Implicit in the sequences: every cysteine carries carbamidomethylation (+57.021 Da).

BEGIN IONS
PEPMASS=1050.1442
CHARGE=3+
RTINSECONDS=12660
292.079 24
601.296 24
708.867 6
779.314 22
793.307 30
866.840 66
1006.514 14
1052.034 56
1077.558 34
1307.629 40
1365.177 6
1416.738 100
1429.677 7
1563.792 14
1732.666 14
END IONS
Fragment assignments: y9 1006.51 | y10 1077.56 | y13 1416.74 | y13++ 708.87 | y14 1563.79 | y22++ 1307.63 | b2 292.08 | b12++ 793.31 | b13 1732.67 | b13++ 866.84
Possible peptides:
1) MCENPTEEDRHWFPEIAGSDWLSTIK 0.60

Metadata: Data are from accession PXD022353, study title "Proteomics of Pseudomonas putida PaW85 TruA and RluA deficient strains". The analysed material came from Pseudomonas putida KT2440. Sample conditions: strain: PaW85 (KT2440 isogenic); material: whole cells; genotype: wild type; medium: M9 glucose + casamino acids; time: mid-log phase. Enzymatic digestion was performed using trypsin. The spectra were recorded on LTQ Orbitrap XL.